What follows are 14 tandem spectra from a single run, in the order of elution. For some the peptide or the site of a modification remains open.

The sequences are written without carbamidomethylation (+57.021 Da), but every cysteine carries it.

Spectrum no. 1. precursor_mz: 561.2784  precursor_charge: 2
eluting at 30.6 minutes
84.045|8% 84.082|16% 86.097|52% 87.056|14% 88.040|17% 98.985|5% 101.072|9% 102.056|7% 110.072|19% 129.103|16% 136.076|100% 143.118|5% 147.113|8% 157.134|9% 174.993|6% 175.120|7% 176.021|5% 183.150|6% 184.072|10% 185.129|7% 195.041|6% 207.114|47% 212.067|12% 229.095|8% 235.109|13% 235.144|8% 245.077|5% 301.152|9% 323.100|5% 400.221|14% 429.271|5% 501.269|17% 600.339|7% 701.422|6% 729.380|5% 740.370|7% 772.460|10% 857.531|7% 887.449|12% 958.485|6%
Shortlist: {"YAGTEVTVD[-18.0106]GK": "probable, 85%"}
Mass error: +2.0 ppm
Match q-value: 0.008
Protein match: Co-chaperonin GroES (groES, Q1PY42)
Location: 71-81
Annotated peaks:
84.045|8% [imm E-H2O] 84.082|16% [imm K-NH3] 86.097|52% [unknown] 87.056|14% [unknown] 88.040|17% [unknown] 98.985|5% [unknown] 101.072|9% [unknown] 102.056|7% [imm E] 110.072|19% [unknown] 129.103|16% [y1-H2O] 136.076|100% [imm Y] 143.118|5% [unknown] 147.113|8% [y1] 157.134|9% [unknown] 174.993|6% [unknown] 175.120|7% [unknown] 176.021|5% [unknown] 183.150|6% [unknown] 184.072|10% [unknown] 185.129|7% [unknown] 195.041|6% [unknown] 207.114|47% [a2] 212.067|12% [unknown] 229.095|8% [unknown] 235.109|13% [b2] 235.144|8% [unknown] 245.077|5% [unknown] 301.152|9% [y3] 323.100|5% [unknown] 400.221|14% [y4] 429.271|5% [unknown] 501.269|17% [y5] 600.339|7% [y6] 701.422|6% [unknown] 729.380|5% [y7] 740.370|7% [unknown] 772.460|10% [unknown] 857.531|7% [unknown] 887.449|12% [y9] 958.485|6% [y10]

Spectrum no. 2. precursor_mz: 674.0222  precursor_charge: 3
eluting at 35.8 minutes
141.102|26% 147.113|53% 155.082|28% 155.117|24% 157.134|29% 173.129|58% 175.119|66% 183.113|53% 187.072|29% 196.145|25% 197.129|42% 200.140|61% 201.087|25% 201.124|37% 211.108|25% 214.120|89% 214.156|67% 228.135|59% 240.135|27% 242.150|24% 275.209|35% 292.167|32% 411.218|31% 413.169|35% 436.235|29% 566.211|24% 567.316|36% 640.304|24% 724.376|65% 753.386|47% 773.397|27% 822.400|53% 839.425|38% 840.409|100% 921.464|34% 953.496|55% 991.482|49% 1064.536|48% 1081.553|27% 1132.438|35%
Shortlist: {"QVAKPN[+0.9840]AEVQLSGEEYKK as its M+1 isotope": "probable, 85%"}
Protein match: Strongly similar to cd1 nitrite reductase NirS (nirS, Q1Q4F5)
Location: 103-120
Annotated peaks:
141.102|26% [unknown] 147.113|53% [y1] 155.082|28% [unknown] 155.117|24% [unknown] 157.134|29% [unknown] 173.129|58% [internal LS-CO] 175.119|66% [unknown] 183.113|53% [internal LS-H2O] 187.072|29% [internal N[+0.9840]A] 196.145|25% [unknown] 197.129|42% [unknown] 200.140|61% [a2] 201.087|25% [internal AE] 201.124|37% [internal LS] 211.108|25% [b2-NH3] 214.120|89% [unknown] 214.156|67% [internal QL-CO] 228.135|59% [b2] 240.135|27% [unknown] 242.150|24% [internal QL] 275.209|35% [y2] 292.167|32% [internal YK] 411.218|31% [unknown] 413.169|35% [internal PN[+0.9840]AE] 436.235|29% [unknown] 566.211|24% [unknown] 567.316|36% [y4] 640.304|24% [unknown] 724.376|65% [unknown] 753.386|47% [y6] 773.397|27% [unknown] 822.400|53% [b8-NH3] 839.425|38% [b8] 840.409|100% [y7] 921.464|34% [b9-NH3] 953.496|55% [y8] 991.482|49% [unknown] 1064.536|48% [y9-NH3] 1081.553|27% [y9] 1132.438|35% [unknown]

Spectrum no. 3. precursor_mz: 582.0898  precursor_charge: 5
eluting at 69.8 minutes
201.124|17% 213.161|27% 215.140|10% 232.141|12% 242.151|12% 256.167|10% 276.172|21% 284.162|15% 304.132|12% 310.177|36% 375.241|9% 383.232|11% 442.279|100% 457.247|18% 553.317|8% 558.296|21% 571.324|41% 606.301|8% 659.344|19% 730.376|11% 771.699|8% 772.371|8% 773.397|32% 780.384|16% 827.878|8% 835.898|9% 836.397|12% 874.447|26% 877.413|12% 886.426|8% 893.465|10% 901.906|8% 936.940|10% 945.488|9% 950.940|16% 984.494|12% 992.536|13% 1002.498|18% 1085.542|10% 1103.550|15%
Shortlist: {"FKVSMQDDRLDRPVEETEATTFYK as its M+1 isotope": "probable, 90%"}
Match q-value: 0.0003
Annotated peaks:
201.124|17% [unknown] 213.161|27% [unknown] 215.140|10% [unknown] 232.141|12% [unknown] 242.151|12% [unknown] 256.167|10% [unknown] 276.172|21% [b2] 284.162|15% [unknown] 304.132|12% [unknown] 310.177|36% [y2] 375.241|9% [b3] 383.232|11% [unknown] 442.279|100% [unknown] 457.247|18% [y3] 553.317|8% [unknown] 558.296|21% [y4] 571.324|41% [unknown] 606.301|8% [b15³⁺] 659.344|19% [y5] 730.376|11% [y6] 771.699|8% [y19³⁺] 772.371|8% [unknown] 773.397|32% [unknown] 780.384|16% [unknown] 827.878|8% [unknown] 835.898|9% [unknown] 836.397|12% [b7] 874.447|26% [unknown] 877.413|12% [y22³⁺] 886.426|8% [unknown] 893.465|10% [unknown] 901.906|8% [unknown] 936.940|10% [unknown] 945.488|9% [unknown] 950.940|16% [unknown] 984.494|12% [unknown] 992.536|13% [unknown] 1002.498|18% [unknown] 1085.542|10% [unknown] 1103.550|15% [unknown]

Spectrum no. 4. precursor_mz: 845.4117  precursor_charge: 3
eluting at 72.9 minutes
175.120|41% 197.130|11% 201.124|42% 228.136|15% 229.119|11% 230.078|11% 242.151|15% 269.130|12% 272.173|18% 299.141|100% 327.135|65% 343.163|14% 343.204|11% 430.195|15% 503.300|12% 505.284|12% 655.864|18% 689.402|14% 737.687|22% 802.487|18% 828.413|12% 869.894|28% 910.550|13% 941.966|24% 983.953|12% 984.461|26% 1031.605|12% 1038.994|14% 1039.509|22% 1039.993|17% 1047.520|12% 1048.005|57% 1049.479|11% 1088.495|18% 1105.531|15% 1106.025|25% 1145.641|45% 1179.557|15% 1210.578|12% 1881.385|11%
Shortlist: {"YYIPDYMYN[+0.9840]RDEVRPSNPIK": "probable, 85%"}
Mass error: +7.3 ppm
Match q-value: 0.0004
Annotated peaks:
175.120|41% [unknown] 197.130|11% [unknown] 201.124|42% [unknown] 228.136|15% [unknown] 229.119|11% [unknown] 230.078|11% [unknown] 242.151|15% [unknown] 269.130|12% [unknown] 272.173|18% [unknown] 299.141|100% [a2] 327.135|65% [b2] 343.163|14% [unknown] 343.204|11% [unknown] 430.195|15% [unknown] 503.300|12% [unknown] 505.284|12% [unknown] 655.864|18% [y11²⁺] 689.402|14% [unknown] 737.687|22% [unknown] 802.487|18% [unknown] 828.413|12% [unknown] 869.894|28% [unknown] 910.550|13% [y8] 941.966|24% [y15²⁺] 983.953|12% [unknown] 984.461|26% [unknown] 1031.605|12% [unknown] 1038.994|14% [y17-H2O²⁺] 1039.509|22% [unknown] 1039.993|17% [unknown] 1047.520|12% [unknown] 1048.005|57% [y17²⁺] 1049.479|11% [unknown] 1088.495|18% [unknown] 1105.531|15% [unknown] 1106.025|25% [unknown] 1145.641|45% [unknown] 1179.557|15% [unknown] 1210.578|12% [unknown] 1881.385|11% [unknown]

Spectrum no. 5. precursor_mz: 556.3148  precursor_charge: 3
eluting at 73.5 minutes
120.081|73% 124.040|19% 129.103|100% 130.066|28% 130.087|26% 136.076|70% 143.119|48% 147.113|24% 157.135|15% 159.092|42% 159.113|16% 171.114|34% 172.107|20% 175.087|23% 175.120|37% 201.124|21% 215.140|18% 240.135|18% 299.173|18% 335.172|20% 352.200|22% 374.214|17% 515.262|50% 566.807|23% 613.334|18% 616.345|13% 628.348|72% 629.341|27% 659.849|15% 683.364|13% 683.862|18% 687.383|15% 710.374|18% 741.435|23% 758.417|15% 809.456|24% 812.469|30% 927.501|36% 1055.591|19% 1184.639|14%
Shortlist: {"IGIQAEKDAILYYR[+14.0157]": "uncertain, 60%"}
Annotated peaks:
120.081|73% [unknown] 124.040|19% [unknown] 129.103|100% [unknown] 130.066|28% [unknown] 130.087|26% [unknown] 136.076|70% [imm Y] 143.119|48% [a2] 147.113|24% [unknown] 157.135|15% [unknown] 159.092|42% [unknown] 159.113|16% [unknown] 171.114|34% [b2] 172.107|20% [y1-NH3] 175.087|23% [unknown] 175.120|37% [unknown] 201.124|21% [unknown] 215.140|18% [unknown] 240.135|18% [unknown] 299.173|18% [internal GIQ] 335.172|20% [y2-NH3] 352.200|22% [y2] 374.214|17% [unknown] 515.262|50% [y3] 566.807|23% [unknown] 613.334|18% [unknown] 616.345|13% [unknown] 628.348|72% [y4] 629.341|27% [unknown] 659.849|15% [unknown] 683.364|13% [y11-H2O²⁺] 683.862|18% [y11-NH3²⁺] 687.383|15% [unknown] 710.374|18% [unknown] 741.435|23% [y5] 758.417|15% [unknown] 809.456|24% [unknown] 812.469|30% [y6] 927.501|36% [y7] 1055.591|19% [y8] 1184.639|14% [y9]

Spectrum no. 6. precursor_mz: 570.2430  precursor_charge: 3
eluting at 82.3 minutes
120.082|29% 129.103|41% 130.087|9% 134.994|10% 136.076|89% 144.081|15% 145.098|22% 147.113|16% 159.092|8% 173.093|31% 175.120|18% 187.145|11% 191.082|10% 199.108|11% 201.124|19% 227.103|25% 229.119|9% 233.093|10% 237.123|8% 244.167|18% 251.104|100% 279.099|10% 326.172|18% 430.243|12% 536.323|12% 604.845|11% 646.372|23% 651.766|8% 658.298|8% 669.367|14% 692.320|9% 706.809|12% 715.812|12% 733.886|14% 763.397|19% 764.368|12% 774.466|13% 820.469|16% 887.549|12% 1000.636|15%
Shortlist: {"DYDIDSVVSMTNSPK and a calcium ion in place of two protons (+37.947 Da), position not fixed by the fragments": "uncertain, 40%"}
Annotated peaks:
120.082|29% [unknown] 129.103|41% [y1-H2O] 130.087|9% [y1-NH3] 134.994|10% [unknown] 136.076|89% [imm Y] 144.081|15% [unknown] 145.098|22% [unknown] 147.113|16% [y1] 159.092|8% [unknown] 173.093|31% [unknown] 175.120|18% [unknown] 187.145|11% [unknown] 191.082|10% [unknown] 199.108|11% [unknown] 201.124|19% [unknown] 227.103|25% [unknown] 229.119|9% [unknown] 233.093|10% [unknown] 237.123|8% [unknown] 244.167|18% [y2] 251.104|100% [a2] 279.099|10% [b2] 326.172|18% [unknown] 430.243|12% [unknown] 536.323|12% [unknown] 604.845|11% [unknown] 646.372|23% [unknown] 651.766|8% [unknown] 658.298|8% [y12²⁺] 669.367|14% [unknown] 692.320|9% [unknown] 706.809|12% [y13-H2O²⁺] 715.812|12% [y13²⁺] 733.886|14% [unknown] 763.397|19% [unknown] 764.368|12% [y7] 774.466|13% [unknown] 820.469|16% [unknown] 887.549|12% [unknown] 1000.636|15% [unknown]

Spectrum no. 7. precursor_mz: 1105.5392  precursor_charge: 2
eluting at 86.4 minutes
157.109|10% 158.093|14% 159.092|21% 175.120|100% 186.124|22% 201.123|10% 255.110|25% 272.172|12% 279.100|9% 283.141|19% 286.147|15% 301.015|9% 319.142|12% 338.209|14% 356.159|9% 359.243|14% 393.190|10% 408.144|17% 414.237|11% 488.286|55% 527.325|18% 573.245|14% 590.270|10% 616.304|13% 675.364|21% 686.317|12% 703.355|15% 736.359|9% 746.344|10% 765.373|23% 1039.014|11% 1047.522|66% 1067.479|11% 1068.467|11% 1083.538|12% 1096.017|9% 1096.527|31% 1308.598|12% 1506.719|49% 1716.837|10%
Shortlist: {"DRFGNIPTGAIGMYSYYQR as its M+1 isotope": "probable, 90%"}
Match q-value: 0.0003
Protein match: Glutamate synthase (NADPH) large chain (KsCSTR_11170, Q1PYI0)
Location: 452-470
Annotated peaks:
157.109|10% [y1-H2O] 158.093|14% [y1-NH3] 159.092|21% [unknown] 175.120|100% [y1] 186.124|22% [unknown] 201.123|10% [unknown] 255.110|25% [b2-NH3] 272.172|12% [unknown] 279.100|9% [unknown] 283.141|19% [unknown] 286.147|15% [unknown] 301.015|9% [unknown] 319.142|12% [internal FGN] 338.209|14% [unknown] 356.159|9% [unknown] 359.243|14% [unknown] 393.190|10% [unknown] 408.144|17% [unknown] 414.237|11% [unknown] 488.286|55% [unknown] 527.325|18% [unknown] 573.245|14% [b5-NH3] 590.270|10% [b5] 616.304|13% [unknown] 675.364|21% [a6] 686.317|12% [unknown] 703.355|15% [b6] 736.359|9% [unknown] 746.344|10% [unknown] 765.373|23% [unknown] 1039.014|11% [y18-NH3²⁺] 1047.522|66% [y18²⁺] 1067.479|11% [y8] 1068.467|11% [unknown] 1083.538|12% [unknown] 1096.017|9% [precursor-H2O²⁺] 1096.527|31% [precursor-NH3²⁺] 1308.598|12% [y11] 1506.719|49% [y13] 1716.837|10% [unknown]

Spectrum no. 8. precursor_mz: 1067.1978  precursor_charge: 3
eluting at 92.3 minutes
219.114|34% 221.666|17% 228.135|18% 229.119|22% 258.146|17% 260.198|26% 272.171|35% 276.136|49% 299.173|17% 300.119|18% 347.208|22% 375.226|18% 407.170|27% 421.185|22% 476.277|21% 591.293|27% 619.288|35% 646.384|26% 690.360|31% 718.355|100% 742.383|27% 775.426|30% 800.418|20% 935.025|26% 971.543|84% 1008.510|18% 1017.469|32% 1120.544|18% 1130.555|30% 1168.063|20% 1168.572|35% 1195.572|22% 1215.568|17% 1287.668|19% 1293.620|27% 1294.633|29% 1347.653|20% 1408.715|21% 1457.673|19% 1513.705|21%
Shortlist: {"HGED[-18.0106]VVVPSDIYYGGPSGTTSQPVEGLTLDK": "outside chance, 30%", "HGE[-18.0106]DVVVPSDIYYGGPSGTTSQPVEGLTLDK": "outside chance, 5%"}
Annotated peaks for the leading candidate:
219.114|34% [unknown] 221.666|17% [unknown] 228.135|18% [unknown] 229.119|22% [unknown] 258.146|17% [unknown] 260.198|26% [unknown] 272.171|35% [unknown] 276.136|49% [unknown] 299.173|17% [unknown] 300.119|18% [internal PSD] 347.208|22% [unknown] 375.226|18% [y3] 407.170|27% [unknown] 421.185|22% [unknown] 476.277|21% [y4] 591.293|27% [a6] 619.288|35% [b6] 646.384|26% [y6] 690.360|31% [a7] 718.355|100% [b7] 742.383|27% [unknown] 775.426|30% [y7] 800.418|20% [unknown] 935.025|26% [unknown] 971.543|84% [y9] 1008.510|18% [unknown] 1017.469|32% [b10] 1120.544|18% [unknown] 1130.555|30% [b11] 1168.063|20% [unknown] 1168.572|35% [unknown] 1195.572|22% [unknown] 1215.568|17% [unknown] 1287.668|19% [unknown] 1293.620|27% [b12] 1294.633|29% [b12 M+1] 1347.653|20% [unknown] 1408.715|21% [unknown] 1457.673|19% [unknown] 1513.705|21% [b14]

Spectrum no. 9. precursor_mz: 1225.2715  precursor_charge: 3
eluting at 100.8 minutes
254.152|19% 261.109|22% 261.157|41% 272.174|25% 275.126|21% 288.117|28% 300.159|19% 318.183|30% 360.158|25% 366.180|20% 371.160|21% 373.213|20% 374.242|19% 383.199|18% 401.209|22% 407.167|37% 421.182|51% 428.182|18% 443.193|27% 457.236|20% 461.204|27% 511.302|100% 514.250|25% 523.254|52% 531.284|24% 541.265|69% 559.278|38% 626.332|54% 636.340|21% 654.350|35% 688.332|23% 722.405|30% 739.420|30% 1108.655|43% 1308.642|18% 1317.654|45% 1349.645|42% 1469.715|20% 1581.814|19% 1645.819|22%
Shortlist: {"GTTEGLIFGVPDFTSTEFQSSM[+15.9949]TDKQIIDHINK as its M+1 isotope": "probable, 90%"}
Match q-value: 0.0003
Protein match: Class I small soluble cyt c (naxS, Q1Q7P3)
Location: 64-96
Annotated peaks:
254.152|19% [internal GVP] 261.109|22% [unknown] 261.157|41% [y2] 272.174|25% [unknown] 275.126|21% [unknown] 288.117|28% [unknown] 300.159|19% [internal EGL] 318.183|30% [internal IFG] 360.158|25% [internal PDF] 366.180|20% [internal IDH] 371.160|21% [b4-H2O] 373.213|20% [unknown] 374.242|19% [y3] 383.199|18% [unknown] 401.209|22% [internal TEGL] 407.167|37% [unknown] 421.182|51% [unknown] 428.182|18% [b5-H2O] 443.193|27% [unknown] 457.236|20% [unknown] 461.204|27% [internal PDFT] 511.302|100% [y4] 514.250|25% [unknown] 523.254|52% [unknown] 531.284|24% [a6] 541.265|69% [b6-H2O] 559.278|38% [b6] 626.332|54% [y5] 636.340|21% [unknown] 654.350|35% [b7-H2O] 688.332|23% [unknown] 722.405|30% [unknown] 739.420|30% [y6] 1108.655|43% [y9] 1308.642|18% [unknown] 1317.654|45% [y23-CH4SO²⁺] 1349.645|42% [y23²⁺] 1469.715|20% [unknown] 1581.814|19% [unknown] 1645.819|22% [y14]

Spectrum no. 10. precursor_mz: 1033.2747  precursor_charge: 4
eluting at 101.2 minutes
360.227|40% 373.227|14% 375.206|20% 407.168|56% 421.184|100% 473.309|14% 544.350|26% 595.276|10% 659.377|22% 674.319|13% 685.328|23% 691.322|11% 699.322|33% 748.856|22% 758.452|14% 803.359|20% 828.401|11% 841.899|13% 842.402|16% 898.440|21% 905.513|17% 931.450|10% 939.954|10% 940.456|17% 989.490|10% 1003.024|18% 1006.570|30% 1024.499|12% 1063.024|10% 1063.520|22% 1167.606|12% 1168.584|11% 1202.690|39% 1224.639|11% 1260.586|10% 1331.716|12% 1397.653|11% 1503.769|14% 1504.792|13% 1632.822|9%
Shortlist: {"FVQQTGGHGQYGHVWITVEPFKEGDEPVTFVDAIVGGK as its M+1 isotope": "probable, 90%"}
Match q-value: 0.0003
Protein match: Elongation factor G (fusA, Q1Q141)
Location: 493-530
Annotated peaks:
360.227|40% [y4] 373.227|14% [internal PFK] 375.206|20% [b3] 407.168|56% [unknown] 421.184|100% [unknown] 473.309|14% [y5] 544.350|26% [y6] 595.276|10% [unknown] 659.377|22% [y7] 674.319|13% [internal PFKEGD] 685.328|23% [unknown] 691.322|11% [unknown] 699.322|33% [b13²⁺] 748.856|22% [b14²⁺] 758.452|14% [y8] 803.359|20% [unknown] 828.401|11% [unknown] 841.899|13% [b15²⁺] 842.402|16% [b15²⁺ M+1] 898.440|21% [b16²⁺] 905.513|17% [y9] 931.450|10% [unknown] 939.954|10% [b17-H2O²⁺] 940.456|17% [b17-NH3²⁺] 989.490|10% [b18-H2O²⁺] 1003.024|18% [y19²⁺] 1006.570|30% [y10] 1024.499|12% [unknown] 1063.024|10% [b19²⁺] 1063.520|22% [b19²⁺ M+1] 1167.606|12% [y22²⁺] 1168.584|11% [unknown] 1202.690|39% [y12] 1224.639|11% [unknown] 1260.586|10% [b12] 1331.716|12% [y13] 1397.653|11% [b13] 1503.769|14% [y15] 1504.792|13% [unknown] 1632.822|9% [y16]

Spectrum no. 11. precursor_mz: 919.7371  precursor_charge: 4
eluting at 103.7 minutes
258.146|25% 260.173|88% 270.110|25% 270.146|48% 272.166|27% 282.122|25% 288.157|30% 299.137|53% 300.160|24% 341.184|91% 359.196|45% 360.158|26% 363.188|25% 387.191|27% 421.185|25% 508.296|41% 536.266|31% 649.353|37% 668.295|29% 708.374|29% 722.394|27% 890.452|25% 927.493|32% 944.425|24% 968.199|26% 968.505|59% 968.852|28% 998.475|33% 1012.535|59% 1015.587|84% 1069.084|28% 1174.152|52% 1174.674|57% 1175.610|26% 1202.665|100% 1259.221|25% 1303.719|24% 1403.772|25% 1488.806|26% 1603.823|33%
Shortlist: {"TVSAIDADPNSSLGPLLGLHIDSTVADIREDIIEK as its M+1 isotope": "favoured, 70%", "TVSAIDADPN[+0.9840]SSLGPLLGLHIDSTVADIREDIIEK": "outside chance, 15%"}
Annotated peaks for the leading candidate:
258.146|25% [y2-H2O] 260.173|88% [unknown] 270.110|25% [unknown] 270.146|48% [b3-H2O] 272.166|27% [unknown] 282.122|25% [unknown] 288.157|30% [b3] 299.137|53% [internal PNS] 300.160|24% [internal AID] 341.184|91% [b4-H2O] 359.196|45% [b4] 360.158|26% [unknown] 363.188|25% [unknown] 387.191|27% [internal SAID] 421.185|25% [unknown] 508.296|41% [y8²⁺] 536.266|31% [unknown] 649.353|37% [unknown] 668.295|29% [unknown] 708.374|29% [unknown] 722.394|27% [unknown] 890.452|25% [unknown] 927.493|32% [y16²⁺] 944.425|24% [unknown] 968.199|26% [y27³⁺] 968.505|59% [unknown] 968.852|28% [unknown] 998.475|33% [unknown] 1012.535|59% [y18²⁺] 1015.587|84% [y8] 1069.084|28% [y19²⁺] 1174.152|52% [y21²⁺] 1174.674|57% [unknown] 1175.610|26% [unknown] 1202.665|100% [y22²⁺] 1259.221|25% [y23²⁺] 1303.719|24% [unknown] 1403.772|25% [unknown] 1488.806|26% [y13] 1603.823|33% [y14]

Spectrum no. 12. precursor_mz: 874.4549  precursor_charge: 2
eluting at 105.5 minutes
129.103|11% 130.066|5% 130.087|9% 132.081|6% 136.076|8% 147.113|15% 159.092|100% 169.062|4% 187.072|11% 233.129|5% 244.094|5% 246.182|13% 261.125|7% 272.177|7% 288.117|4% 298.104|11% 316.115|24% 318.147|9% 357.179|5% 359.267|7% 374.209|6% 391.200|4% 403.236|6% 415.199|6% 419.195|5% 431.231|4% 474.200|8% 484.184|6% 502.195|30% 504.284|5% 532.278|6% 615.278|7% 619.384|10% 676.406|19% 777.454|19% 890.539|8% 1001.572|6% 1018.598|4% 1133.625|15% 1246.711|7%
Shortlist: {"[+27.9949]-TGEWLDQLTGPYIVK": "favoured, 65%", "T[+27.9949]GEWLDQLTGPYIVK": "outside chance, 20%"}
Annotated peaks for the leading candidate:
129.103|11% [y1-H2O] 130.066|5% [unknown] 130.087|9% [y1-NH3] 132.081|6% [unknown] 136.076|8% [imm Y] 147.113|15% [y1] 159.092|100% [imm W] 169.062|4% [b2-H2O] 187.072|11% [b2] 233.129|5% [internal PY-CO] 244.094|5% [internal DQ] 246.182|13% [y2] 261.125|7% [internal PY] 272.177|7% [unknown] 288.117|4% [a3] 298.104|11% [b3-H2O] 316.115|24% [b3] 318.147|9% [internal GPY] 357.179|5% [internal LDQ] 359.267|7% [y3] 374.209|6% [internal PYI] 391.200|4% [unknown] 403.236|6% [unknown] 415.199|6% [internal WLD] 419.195|5% [internal TGPY] 431.231|4% [internal GPYI] 474.200|8% [a4] 484.184|6% [b4-H2O] 502.195|30% [b4] 504.284|5% [unknown] 532.278|6% [unknown] 615.278|7% [b5] 619.384|10% [y5] 676.406|19% [y6] 777.454|19% [y7] 890.539|8% [y8] 1001.572|6% [y9-NH3] 1018.598|4% [y9] 1133.625|15% [y10] 1246.711|7% [y11]

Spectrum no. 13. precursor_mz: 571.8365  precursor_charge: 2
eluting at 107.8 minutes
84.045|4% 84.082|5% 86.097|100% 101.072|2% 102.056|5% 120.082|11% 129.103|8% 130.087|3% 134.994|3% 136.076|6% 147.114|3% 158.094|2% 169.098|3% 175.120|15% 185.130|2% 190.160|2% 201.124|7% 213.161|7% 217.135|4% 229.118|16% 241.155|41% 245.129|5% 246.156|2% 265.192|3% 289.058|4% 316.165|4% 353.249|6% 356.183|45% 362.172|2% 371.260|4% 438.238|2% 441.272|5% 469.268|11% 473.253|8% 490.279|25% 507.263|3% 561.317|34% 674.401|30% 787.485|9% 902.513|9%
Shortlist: {"[+27.9949]-VIDLLAPFAR": "probable, 85%"}
Mass error: +7.8 ppm
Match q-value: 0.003
Annotated peaks:
84.045|4% [unknown] 84.082|5% [unknown] 86.097|100% [imm L/I] 101.072|2% [unknown] 102.056|5% [unknown] 120.082|11% [imm F] 129.103|8% [unknown] 130.087|3% [unknown] 134.994|3% [unknown] 136.076|6% [unknown] 147.114|3% [unknown] 158.094|2% [y1-NH3] 169.098|3% [internal AP] 175.120|15% [y1] 185.130|2% [internal LA] 190.160|2% [unknown] 201.124|7% [internal ID-CO] 213.161|7% [a2] 217.135|4% [internal PF-CO] 229.118|16% [internal ID] 241.155|41% [b2] 245.129|5% [internal PF] 246.156|2% [y2] 265.192|3% [unknown] 289.058|4% [unknown] 316.165|4% [internal APF] 353.249|6% [unknown] 356.183|45% [b3] 362.172|2% [unknown] 371.260|4% [unknown] 438.238|2% [unknown] 441.272|5% [a4] 469.268|11% [b4] 473.253|8% [y4-NH3] 490.279|25% [y4] 507.263|3% [unknown] 561.317|34% [y5] 674.401|30% [y6] 787.485|9% [y7] 902.513|9% [y8]

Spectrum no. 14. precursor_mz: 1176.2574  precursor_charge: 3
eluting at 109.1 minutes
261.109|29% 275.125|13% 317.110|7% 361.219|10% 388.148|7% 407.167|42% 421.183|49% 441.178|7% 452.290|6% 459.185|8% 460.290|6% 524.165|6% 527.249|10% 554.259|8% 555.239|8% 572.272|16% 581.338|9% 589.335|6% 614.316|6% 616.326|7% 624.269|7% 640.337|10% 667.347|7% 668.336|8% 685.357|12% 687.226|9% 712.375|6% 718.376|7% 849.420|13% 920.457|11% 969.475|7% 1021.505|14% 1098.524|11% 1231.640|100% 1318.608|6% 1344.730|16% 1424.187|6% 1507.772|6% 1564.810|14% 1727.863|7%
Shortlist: {"AASNDLIPILQEM[+15.9949]QEEYGYLPLTAMEEVSVR as its M+1 isotope": "probable, 85%"}
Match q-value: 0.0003
Annotated peaks:
261.109|29% [unknown] 275.125|13% [unknown] 317.110|7% [internal SND] 361.219|10% [y3] 388.148|7% [internal ASND] 407.167|42% [unknown] 421.183|49% [unknown] 441.178|7% [b5-H2O] 452.290|6% [internal PILQ] 459.185|8% [b5] 460.290|6% [y4] 524.165|6% [unknown] 527.249|10% [unknown] 554.259|8% [b6-H2O] 555.239|8% [b6-NH3] 572.272|16% [b6] 581.338|9% [unknown] 589.335|6% [y5] 614.316|6% [unknown] 616.326|7% [y11²⁺] 624.269|7% [unknown] 640.337|10% [unknown] 667.347|7% [b7-H2O] 668.336|8% [b7-NH3] 685.357|12% [b7] 687.226|9% [unknown] 712.375|6% [unknown] 718.376|7% [y6] 849.420|13% [y7] 920.457|11% [y8] 969.475|7% [unknown] 1021.505|14% [y9] 1098.524|11% [unknown] 1231.640|100% [y11] 1318.608|6% [unknown] 1344.730|16% [y12] 1424.187|6% [unknown] 1507.772|6% [y13] 1564.810|14% [y14] 1727.863|7% [y15]

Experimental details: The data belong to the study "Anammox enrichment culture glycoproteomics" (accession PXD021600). The study covers Candidatus Kuenenia stuttgartensis and Candidatus Brocadia sapporoensis. The study characterises the surface-layer protein glycosylation of anammox bacteria, mainly Ca. Kuenenia stuttgartiensis, using a new untargeted glycoproteomics approach that bins glycan masses from high-resolution shotgun proteomics data. Enrichment culture biomass and a gel-isolated putative surface-layer protein of Ca. Brocadia sapporoensis were analysed. Sample conditions: material: enrichment culture biomass. Peptides were produced with trypsin as the protease. Peptides were fragmented with HCD and the spectra were recorded on Q Exactive.